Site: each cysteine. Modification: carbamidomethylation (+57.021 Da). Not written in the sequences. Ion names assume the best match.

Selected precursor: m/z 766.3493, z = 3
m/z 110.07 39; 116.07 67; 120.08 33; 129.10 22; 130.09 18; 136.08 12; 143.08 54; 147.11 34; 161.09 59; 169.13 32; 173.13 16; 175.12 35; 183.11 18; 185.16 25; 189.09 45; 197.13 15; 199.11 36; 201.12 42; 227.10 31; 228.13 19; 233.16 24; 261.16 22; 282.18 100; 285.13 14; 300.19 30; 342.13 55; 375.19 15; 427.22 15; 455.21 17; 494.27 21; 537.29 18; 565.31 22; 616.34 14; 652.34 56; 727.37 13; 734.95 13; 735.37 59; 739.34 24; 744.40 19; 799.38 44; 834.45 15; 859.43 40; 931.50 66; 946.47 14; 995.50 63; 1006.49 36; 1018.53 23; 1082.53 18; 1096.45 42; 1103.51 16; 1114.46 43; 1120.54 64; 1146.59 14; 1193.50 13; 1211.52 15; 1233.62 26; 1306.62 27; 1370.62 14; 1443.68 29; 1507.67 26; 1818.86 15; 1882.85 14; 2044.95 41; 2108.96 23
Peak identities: y1+ = 175.12, y4+ = 494.27, y5+ = 565.31, y6+ = 652.34, y7+ = 799.38, y9+ = 995.50, y10+ = 1082.53, y12+ = 1370.62, y13+ = 1507.67, y16+ = 1882.85, y18+ = 2108.96, b2+ = 189.09, y7-CH4SO+ = 735.37, y8-CH4SO+ = 834.45, y9-CH4SO+ = 931.50, y10-CH4SO+ = 1018.53, y11-CH4SO+ = 1146.59, y12-CH4SO+ = 1306.62, y13-CH4SO+ = 1443.68, y16-CH4SO+ = 1818.86, y18-CH4SO+ = 2044.95, b8-H2O++ = 455.21, a2+ = 161.09, internal PED = 342.13, internal PEDIFH = 739.34, imm. H = 110.07, imm. F = 120.08
Assignment: STPEDIFHCQSPVM(+15.99)SATFAR
Chance of being right: 99%
Next best: none close
Elemental formula: C98H149N27O33S2
Error: +0.4 ppm
Precursor neutral mass: 2296.026 Da
Stretches of unproven order: S1-T2, P3-E4, D5-F7, C9-Q10, P12-V13, T17-A19

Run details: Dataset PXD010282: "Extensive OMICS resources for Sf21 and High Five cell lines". The study covers Spodoptera frugiperda and Trichoplusia ni. Conditions of this sample: strain: Sf21; material: cells; extract: tryptic peptides, high pH reversed-phase prefractionated; method: MaxQuant Andromeda peak list, HCD FTMS. Digest: trypsin. These are deconvoluted peaks, so an ion of higher charge, the precursor included, can appear at its 1+ m/z.